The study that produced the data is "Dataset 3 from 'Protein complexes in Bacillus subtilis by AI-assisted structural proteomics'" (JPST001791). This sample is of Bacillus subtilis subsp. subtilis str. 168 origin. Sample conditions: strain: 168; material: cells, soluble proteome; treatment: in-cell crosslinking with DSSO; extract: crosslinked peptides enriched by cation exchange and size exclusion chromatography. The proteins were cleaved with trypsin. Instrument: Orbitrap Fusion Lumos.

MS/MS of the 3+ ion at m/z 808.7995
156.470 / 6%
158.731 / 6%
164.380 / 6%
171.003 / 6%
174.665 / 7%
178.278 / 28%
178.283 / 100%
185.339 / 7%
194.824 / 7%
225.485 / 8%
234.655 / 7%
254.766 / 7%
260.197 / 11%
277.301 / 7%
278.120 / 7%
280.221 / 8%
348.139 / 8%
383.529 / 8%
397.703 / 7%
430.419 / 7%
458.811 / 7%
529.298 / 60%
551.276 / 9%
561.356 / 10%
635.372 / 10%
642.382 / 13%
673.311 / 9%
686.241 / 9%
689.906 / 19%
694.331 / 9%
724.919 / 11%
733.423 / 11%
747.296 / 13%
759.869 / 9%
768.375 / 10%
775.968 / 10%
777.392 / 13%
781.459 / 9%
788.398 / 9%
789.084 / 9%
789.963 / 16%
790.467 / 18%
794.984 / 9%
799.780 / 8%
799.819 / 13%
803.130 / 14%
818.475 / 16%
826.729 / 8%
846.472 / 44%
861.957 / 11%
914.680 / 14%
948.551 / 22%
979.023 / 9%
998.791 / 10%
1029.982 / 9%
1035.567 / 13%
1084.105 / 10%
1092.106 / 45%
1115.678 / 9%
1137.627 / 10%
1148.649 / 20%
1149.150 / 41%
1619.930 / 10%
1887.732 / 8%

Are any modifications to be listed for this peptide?
Negative.

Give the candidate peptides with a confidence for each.
KIILTRPAVEAGESLGFLPGDLK [0.99]

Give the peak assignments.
[(260.197, "y2"), (529.298, "y5"), (561.356, "b10 2+"), (642.382, "y6"), (689.906, "b13 2+"), (733.423, "b14 2+"), (789.963, "b15 2+"), (790.467, "b15 2+ isotope"), (803.130, "p-NH3 3+"), (818.475, "b16 2+"), (846.472, "y8"), (948.551, "b18 2+"), (979.023, "y19 2+"), (1035.567, "y20 2+"), (1092.106, "y21 2+"), (1148.649, "y22 2+"), (1149.150, "y22 2+ isotope")]

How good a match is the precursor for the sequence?
With a calculated m/z of 808.8002, the error comes to -0.9 ppm.

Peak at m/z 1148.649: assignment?
m/z 1148.649 is due to y22 2+, that is, the last 22 residues (IILTRPAVEAGESLGFLPGDLK), charge 2+.